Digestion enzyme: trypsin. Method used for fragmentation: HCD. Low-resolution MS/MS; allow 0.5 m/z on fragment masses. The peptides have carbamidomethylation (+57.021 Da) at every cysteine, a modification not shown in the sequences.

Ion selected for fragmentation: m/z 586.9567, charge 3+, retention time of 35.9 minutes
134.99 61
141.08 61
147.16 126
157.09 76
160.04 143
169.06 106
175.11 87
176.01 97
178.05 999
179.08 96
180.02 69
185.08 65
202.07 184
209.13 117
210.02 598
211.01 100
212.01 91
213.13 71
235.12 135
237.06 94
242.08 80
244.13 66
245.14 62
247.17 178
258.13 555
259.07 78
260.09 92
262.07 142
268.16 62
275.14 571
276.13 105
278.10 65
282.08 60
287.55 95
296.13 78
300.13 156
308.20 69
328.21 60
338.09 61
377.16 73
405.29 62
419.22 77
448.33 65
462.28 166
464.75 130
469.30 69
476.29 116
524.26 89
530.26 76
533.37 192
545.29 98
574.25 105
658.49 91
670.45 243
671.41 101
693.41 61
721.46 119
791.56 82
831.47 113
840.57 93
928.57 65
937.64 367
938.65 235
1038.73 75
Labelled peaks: 147.16 (y1+), 244.13 (y2-H2O+), 247.17 (a2+), 262.07 (y2+), 275.14 (b2+), 462.28 (y4+), 469.30 (y9++), 533.37 (y5+), 545.29 (b10++), 574.25 (b5+), 670.45 (y6+), 671.41 (y6+ isotope), 721.46 (b6+), 840.57 (y8+), 937.64 (y9+), 938.65 (y9+ isotope), 1038.73 (y10+)
Hits:
1. HHPSDFTPAVHASLDK: 99%
PTMs: none
Chemical formula: C78H115N23O24
Calculated monoisotopic mass: 1757.8485 Da
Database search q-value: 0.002
Measured neutral mass: 1757.848 Da